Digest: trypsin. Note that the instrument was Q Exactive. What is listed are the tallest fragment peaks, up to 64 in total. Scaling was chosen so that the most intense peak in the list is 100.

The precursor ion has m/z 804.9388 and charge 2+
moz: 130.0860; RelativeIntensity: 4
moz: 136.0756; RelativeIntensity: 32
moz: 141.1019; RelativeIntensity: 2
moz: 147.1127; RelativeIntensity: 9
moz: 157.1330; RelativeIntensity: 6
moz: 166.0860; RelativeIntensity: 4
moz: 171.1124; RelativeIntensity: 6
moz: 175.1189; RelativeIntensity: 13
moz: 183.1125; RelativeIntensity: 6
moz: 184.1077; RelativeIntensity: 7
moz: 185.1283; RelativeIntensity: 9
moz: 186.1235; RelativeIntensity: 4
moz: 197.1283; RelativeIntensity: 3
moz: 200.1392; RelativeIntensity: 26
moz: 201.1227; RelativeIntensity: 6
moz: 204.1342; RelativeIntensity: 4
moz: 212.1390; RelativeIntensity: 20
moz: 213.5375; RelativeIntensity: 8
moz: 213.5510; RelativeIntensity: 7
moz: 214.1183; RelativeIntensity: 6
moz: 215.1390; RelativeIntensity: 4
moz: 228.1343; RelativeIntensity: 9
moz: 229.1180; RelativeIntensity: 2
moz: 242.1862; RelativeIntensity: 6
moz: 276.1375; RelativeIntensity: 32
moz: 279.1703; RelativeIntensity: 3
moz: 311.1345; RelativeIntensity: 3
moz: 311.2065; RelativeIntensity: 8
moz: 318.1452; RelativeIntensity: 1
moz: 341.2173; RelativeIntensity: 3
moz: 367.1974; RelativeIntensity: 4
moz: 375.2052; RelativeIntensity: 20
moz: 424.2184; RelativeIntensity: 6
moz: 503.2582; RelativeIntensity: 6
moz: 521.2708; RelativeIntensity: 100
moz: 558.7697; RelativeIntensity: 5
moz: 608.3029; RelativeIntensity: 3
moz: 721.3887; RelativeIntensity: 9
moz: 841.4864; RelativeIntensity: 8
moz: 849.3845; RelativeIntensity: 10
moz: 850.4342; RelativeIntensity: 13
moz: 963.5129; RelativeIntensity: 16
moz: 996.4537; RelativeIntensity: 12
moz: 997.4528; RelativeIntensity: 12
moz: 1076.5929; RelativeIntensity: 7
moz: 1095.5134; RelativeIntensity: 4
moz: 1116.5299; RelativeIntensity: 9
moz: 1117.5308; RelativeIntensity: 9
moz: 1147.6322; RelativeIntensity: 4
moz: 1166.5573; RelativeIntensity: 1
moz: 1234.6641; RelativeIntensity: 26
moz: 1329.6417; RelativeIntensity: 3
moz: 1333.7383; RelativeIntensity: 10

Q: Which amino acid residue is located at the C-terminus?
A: That is lysine (K).

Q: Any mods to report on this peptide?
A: Yes. Modification(s): oxidation on M1.

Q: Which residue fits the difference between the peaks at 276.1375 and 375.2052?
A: The difference is 99.0677, which corresponds to valine (V), residue mass 99.0684.

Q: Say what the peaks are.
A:
ion	m/z
y1-NH3	130.0860
immonium Y	136.0756
y1	147.1127
int. AL-CO	157.1330
int. SL-H2O	183.1125
int. AL	185.1283
y2-H2O	186.1235
int. SL	201.1227
y2	204.1342
b2-CH4SO	212.1390
b2	276.1375
b3-CH4SO	311.2065
int. PGY	318.1452
y3	367.1974
b3	375.2052
y4	424.2184
y5	521.2708
y7	721.3887
y8	850.4342
y9	963.5129
y10	1076.5929
y11	1147.6322
y12	1234.6641
y13	1333.7383

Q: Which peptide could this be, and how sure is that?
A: M[Oxidation]KVSALIESLPGYGK
How sure: 99%
Could also be: none close

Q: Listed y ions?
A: y1, y2, y3, y4, y5, y7, y8, y9, y10, y11, y12 and y13.

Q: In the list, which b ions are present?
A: b2 and b3.

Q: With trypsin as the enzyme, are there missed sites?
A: 1 in total, after K2.

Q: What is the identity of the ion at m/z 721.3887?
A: What appears at m/z 721.3887 is y7, namely the last 7 residues (SLPGYGK), charge 1+.